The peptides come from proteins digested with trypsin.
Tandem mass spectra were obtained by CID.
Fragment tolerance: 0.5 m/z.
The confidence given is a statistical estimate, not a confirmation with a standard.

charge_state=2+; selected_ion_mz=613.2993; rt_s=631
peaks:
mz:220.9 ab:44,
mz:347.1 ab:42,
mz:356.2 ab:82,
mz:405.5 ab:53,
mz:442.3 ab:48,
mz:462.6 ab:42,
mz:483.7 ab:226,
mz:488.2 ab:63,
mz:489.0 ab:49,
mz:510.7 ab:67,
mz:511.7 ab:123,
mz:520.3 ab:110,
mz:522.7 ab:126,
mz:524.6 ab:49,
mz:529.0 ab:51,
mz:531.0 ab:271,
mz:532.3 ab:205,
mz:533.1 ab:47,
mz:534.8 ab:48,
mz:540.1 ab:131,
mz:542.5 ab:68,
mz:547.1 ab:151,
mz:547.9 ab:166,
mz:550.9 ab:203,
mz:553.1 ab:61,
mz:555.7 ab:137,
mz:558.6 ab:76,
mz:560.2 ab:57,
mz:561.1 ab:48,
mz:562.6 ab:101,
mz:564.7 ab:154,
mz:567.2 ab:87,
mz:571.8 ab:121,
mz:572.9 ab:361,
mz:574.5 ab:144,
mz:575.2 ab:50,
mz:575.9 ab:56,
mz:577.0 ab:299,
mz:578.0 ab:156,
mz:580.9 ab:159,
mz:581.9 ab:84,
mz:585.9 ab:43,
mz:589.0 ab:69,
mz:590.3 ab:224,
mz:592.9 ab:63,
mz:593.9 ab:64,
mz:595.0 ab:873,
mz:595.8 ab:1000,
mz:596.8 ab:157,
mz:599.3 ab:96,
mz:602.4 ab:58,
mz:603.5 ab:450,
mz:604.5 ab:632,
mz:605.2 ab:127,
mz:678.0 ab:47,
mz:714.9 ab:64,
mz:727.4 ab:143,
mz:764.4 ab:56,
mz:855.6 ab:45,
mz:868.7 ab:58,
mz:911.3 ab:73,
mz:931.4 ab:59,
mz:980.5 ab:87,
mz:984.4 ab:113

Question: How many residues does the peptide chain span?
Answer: 11 amino acid residues.

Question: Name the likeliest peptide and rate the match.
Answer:
#1 LQEQGAHSEAR	99%

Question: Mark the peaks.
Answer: 599.3 y5; 727.4 y7; 855.6 y8; 984.4 y9; 764.4 b7; 980.5 b9; 604.5 precursor-H2O++

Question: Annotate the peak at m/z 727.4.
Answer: That peak, m/z 727.4, is y7: the last 7 residues (GAHSEAR), charge 1+.

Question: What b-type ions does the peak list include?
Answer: b7 and b9.

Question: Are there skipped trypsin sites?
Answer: Missed sites: 0.